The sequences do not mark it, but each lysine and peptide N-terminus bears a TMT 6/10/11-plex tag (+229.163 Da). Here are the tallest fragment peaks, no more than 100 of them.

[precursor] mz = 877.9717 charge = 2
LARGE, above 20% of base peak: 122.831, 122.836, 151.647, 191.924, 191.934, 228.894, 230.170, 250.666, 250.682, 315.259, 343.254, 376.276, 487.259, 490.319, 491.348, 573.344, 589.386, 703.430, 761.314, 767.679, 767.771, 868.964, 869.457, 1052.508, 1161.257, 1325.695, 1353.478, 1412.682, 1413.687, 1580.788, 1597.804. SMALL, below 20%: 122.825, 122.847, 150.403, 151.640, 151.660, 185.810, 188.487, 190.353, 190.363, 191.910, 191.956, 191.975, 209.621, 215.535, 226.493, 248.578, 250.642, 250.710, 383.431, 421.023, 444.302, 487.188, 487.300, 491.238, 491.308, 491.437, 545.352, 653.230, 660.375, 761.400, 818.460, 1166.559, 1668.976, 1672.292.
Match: ITESNYDNVNK (secure)
Calculated monoisotopic mass: 1753.9252 Da; Error: +2.1 ppm; Protein's organism: Lacticaseibacillus rhamnosus
Ions assigned: whole tag = 230.17, y4 = 703.43, b7 = 1052.51, precursor-NH3++ = 869.46, b1 = 343.25, y2 = 490.32, a1 = 315.26, b3 = 573.34, y10 M+1 = 1413.69, y10 = 1412.68, y3 = 589.39, precursor-H2O++ = 868.96, y1 = 376.28, b8 = 1166.56, b2 = 444.30, y5 = 818.46, b4 = 660.38, a3 = 545.35

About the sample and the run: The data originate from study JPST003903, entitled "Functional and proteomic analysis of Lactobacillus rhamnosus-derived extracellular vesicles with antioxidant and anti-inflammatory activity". Sample organism: Lacticaseibacillus rhamnosus. Sample conditions: strain: BS-Pro-8 (KCTC 15876BP); material: bacterial vesicles (extracellular vesicles and cell-derived vesicles, pooled); method: TMT 6-plex, nano-LC C18, Orbitrap Exploris 480; tmt channels: extracellular vesicles and cell-derived vesicles. Digestion: trypsin. Fragmentation: HCD.